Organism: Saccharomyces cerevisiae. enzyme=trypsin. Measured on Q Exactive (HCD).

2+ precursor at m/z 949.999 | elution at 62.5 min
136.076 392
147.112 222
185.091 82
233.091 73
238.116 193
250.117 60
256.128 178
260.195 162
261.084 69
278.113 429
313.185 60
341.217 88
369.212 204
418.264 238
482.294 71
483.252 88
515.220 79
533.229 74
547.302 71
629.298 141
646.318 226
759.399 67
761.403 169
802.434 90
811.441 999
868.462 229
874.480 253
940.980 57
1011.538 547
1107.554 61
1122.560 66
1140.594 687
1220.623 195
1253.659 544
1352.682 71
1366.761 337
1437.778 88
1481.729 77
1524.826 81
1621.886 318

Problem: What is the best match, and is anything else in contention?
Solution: YNPSALIEHLDVESALK
Certainty: very strong, 99%
Next best: n/a

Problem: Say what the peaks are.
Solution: 147.112 is y1 | 260.195 is y2 | 418.264 is y4 | 547.302 is y5 | 761.403 is y7 | 874.480 is y8 | 1011.538 is y9 | 1140.594 is y10 | 1253.659 is y11 | 1366.761 is y12 | 1437.778 is y13 | 1524.826 is y14 | 1621.886 is y15 | 811.441 is y15²⁺ | 868.462 is y16²⁺ | 278.113 is b2 | 533.229 is b5 | 646.318 is b6 | 759.399 is b7 | 1352.682 is b12 | 1481.729 is b13 | 1122.560 is y10-H2O | 802.434 is y15-H2O²⁺ | 261.084 is b2-NH3 | 515.220 is b5-H2O | 629.298 is b6-NH3 | 250.117 is a2 | 940.980 is prec-H2O²⁺ | 185.091 is int(PS) | 238.116 is int(PSA-H2O) | 256.128 is int(PSA) | 369.212 is int(PSAL) | 482.294 is int(PSALI) | 136.076 is imm(Y)

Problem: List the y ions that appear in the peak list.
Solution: y1, y2, y4, y5, y7, y8, y9, y10, y11, y12, y13, y14, y15 and y16.

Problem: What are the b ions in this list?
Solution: b2, b5, b6, b7, b12 and b13.